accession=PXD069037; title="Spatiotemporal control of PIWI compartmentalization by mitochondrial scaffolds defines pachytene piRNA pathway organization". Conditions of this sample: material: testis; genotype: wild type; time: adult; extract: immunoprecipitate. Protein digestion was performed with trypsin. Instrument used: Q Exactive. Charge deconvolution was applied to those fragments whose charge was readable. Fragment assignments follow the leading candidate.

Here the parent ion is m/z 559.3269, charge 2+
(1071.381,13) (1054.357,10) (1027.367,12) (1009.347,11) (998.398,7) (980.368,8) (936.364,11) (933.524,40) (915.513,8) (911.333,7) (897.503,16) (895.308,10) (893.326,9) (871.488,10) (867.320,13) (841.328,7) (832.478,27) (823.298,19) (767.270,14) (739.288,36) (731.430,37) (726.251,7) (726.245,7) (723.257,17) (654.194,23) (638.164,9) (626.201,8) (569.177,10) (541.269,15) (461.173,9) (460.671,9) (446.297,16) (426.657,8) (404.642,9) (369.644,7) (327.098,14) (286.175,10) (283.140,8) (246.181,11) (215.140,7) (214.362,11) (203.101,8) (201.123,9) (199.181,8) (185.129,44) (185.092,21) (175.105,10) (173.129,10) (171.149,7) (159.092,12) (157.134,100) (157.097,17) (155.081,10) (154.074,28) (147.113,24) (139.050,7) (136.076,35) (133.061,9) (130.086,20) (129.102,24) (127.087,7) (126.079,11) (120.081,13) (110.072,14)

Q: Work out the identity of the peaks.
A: y1 = 147.113, y2 = 246.181, y4 = 446.297, y7 = 731.430, y8 = 832.478, y9 = 933.524, b2 = 185.129, b3 = 286.175, y1-H2O = 129.102, y1-NH3 = 130.086, y9-H2O = 915.513, a2 = 157.134

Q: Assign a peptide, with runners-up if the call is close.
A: ALTTGDISLVK 0.99

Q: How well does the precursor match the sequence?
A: theoretical_mz=559.3268; error=+0.2 ppm.

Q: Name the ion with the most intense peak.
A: The ion a2 accounts for m/z 157.134: the first 2 residues (AL), charge 1+, minus CO.